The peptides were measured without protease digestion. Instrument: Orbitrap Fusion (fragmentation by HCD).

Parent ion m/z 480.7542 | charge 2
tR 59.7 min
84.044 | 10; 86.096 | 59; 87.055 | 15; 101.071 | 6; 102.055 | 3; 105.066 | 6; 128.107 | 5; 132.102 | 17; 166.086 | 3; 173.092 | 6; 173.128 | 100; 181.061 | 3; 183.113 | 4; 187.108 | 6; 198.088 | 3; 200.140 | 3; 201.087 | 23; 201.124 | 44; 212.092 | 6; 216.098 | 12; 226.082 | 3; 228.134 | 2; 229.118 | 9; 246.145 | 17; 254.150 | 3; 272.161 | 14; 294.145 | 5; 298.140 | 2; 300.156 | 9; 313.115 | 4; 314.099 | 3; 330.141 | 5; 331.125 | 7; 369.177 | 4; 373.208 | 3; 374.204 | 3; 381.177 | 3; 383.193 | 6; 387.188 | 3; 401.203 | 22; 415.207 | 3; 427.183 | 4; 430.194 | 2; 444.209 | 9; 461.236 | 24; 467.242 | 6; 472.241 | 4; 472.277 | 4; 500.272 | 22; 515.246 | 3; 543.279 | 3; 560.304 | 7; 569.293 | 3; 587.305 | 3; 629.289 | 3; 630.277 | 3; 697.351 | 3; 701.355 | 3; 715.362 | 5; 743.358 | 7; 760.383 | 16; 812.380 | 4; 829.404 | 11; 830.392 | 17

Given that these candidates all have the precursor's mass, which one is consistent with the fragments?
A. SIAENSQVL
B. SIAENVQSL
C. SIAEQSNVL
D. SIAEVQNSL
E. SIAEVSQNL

E fits best. Matches (b and y ions) = 8 for A, 8 for B, 7 for C, 9 for D and 13 for E.

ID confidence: high
Peak assignments: 84.04 -> imm E-H2O | 86.10 -> imm L/I | 87.06 -> imm N | 101.07 -> imm Q | 102.06 -> imm E | 132.10 -> y1 | 173.09 -> internal AE-CO | 173.13 -> a2 | 183.11 -> b2-H2O | 187.11 -> internal VS | 198.09 -> internal SQ-H2O | 201.09 -> internal AE | 201.12 -> b2 | 216.10 -> internal SQ | 228.13 -> y2-H2O | 229.12 -> y2-NH3 | 246.15 -> y2 | 254.15 -> b3-H2O | 272.16 -> b3 | 300.16 -> internal AEV | 330.14 -> internal SQN | 373.21 -> a4 | 374.20 -> y3 | 383.19 -> b4-H2O | 387.19 -> internal AEVS | 401.20 -> b4 | 444.21 -> y4-NH3 | 461.24 -> y4 | 472.24 -> precursor-NH3 2+ | 472.28 -> a5 | 500.27 -> b5 | 543.28 -> y5-NH3 | 560.30 -> y5 | 569.29 -> b6-H2O | 587.31 -> b6 | 697.35 -> b7-H2O | 715.36 -> b7 | 743.36 -> y7-NH3 | 760.38 -> y7 | 812.38 -> b8-NH3 | 829.40 -> b8